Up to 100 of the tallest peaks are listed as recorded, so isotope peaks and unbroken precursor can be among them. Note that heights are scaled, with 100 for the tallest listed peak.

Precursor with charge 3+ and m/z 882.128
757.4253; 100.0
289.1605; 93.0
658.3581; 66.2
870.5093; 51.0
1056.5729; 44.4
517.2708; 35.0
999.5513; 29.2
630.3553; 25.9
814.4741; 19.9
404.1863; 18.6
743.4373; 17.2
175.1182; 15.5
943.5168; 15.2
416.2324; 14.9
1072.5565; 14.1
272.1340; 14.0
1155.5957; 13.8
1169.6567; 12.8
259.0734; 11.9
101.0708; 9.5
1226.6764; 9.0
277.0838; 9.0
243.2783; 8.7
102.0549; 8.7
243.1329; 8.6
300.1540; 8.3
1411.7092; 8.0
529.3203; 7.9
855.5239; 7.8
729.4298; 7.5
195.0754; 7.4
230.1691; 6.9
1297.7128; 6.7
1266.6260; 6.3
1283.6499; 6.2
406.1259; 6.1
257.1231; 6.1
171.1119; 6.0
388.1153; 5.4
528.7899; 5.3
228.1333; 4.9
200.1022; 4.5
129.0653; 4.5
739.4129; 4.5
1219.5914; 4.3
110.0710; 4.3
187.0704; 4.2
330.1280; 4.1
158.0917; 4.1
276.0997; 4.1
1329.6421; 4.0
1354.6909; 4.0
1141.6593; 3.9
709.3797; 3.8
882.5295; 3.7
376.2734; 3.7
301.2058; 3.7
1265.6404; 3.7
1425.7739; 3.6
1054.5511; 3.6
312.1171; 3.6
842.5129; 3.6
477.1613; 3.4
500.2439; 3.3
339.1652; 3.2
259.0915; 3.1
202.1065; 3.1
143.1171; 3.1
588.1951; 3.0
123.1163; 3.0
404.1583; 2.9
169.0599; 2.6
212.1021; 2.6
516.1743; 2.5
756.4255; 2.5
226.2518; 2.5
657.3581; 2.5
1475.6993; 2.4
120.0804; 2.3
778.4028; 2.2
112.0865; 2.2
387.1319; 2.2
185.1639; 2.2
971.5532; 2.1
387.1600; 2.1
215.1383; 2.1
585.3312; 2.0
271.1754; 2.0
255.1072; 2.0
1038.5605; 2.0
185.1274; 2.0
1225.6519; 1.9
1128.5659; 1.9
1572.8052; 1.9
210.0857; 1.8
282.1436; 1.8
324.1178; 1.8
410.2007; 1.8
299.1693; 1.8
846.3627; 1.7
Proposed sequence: [TMT6plex]-ADLEVIEGLGAQM[Oxidation]EEALILDNR (99%)
Protein match: EF-hand domain-containing protein (NEMVEDRAFT_v1g153193, A8DV03)
Neutral mass: 2643.362 Da
Order not shown by the fragments: none
Annotated peaks: 101.07 (immonium Q), 102.05 (immonium E), 112.09 (immonium R-NH3), 129.07 (internal GA), 143.12 (internal GL-CO), 158.09 (y1-NH3), 169.06 (internal EG-H2O), 171.11 (internal GL), 175.12 (y1), 185.13 (internal AL), 187.07 (internal EG), 200.10 (internal AQ), 215.14 (internal LE-CO), 228.13 (internal GLG), 230.17 (tag ion), 243.13 (internal LE), 257.12 (internal GAQ), 259.07 (internal M[Oxidation]E-H2O), 259.09 (internal EE), 272.13 (y2-NH3), 276.10 (internal QM[Oxidation]), 277.08 (internal M[Oxidation]E), 282.14 (internal IEG-H2O), 289.16 (y2), 299.17 (internal GLGA), 300.15 (internal IEG), 301.21 (b1), 312.12 (internal EEA-H2O), 330.13 (internal EEA), 387.16 (y3-NH3), 388.12 (internal M[Oxidation]EE-H2O), 404.16 (internal GAQM[Oxidation]), 404.19 (y3), 406.13 (internal M[Oxidation]EE), 416.23 (b2), 477.16 (internal M[Oxidation]EEA), 500.24 (y4-NH3), 517.27 (y4), 529.32 (b3), 630.36 (y5), 658.36 (b4), 729.43 (a5), 739.41 (b5-H2O), 743.44 (y6), 757.43 (b5), 814.47 (y7), 842.51 (a6), 870.51 (b6), 943.52 (y8), 971.55 (a7), 999.55 (b7), 1038.56 (b8-H2O), 1054.55 (y9-H2O), 1056.57 (b8), 1072.56 (y9), 1141.66 (a9), 1155.60 (y10-CH4SO), 1169.66 (b9), 1219.59 (y10), 1226.68 (b10), 1283.65 (y11-CH4SO), 1297.71 (b11), 1329.64 (y11-H2O), 1354.69 (y12-CH4SO), 1411.71 (y13-CH4SO), 1425.77 (b12), 1475.70 (y13), 1572.81 (b13)

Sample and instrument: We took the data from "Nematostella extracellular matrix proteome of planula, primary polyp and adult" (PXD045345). Source species: Nematostella vectensis. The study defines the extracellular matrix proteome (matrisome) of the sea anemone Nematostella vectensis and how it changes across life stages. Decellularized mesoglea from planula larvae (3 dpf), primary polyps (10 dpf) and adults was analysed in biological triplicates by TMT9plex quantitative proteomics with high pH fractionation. Conditions of this sample: material: decellularized mesoglea (extracellular matrix). Enzymatic digestion was performed using trypsin. Measurements were performed with Q Exactive as the instrument.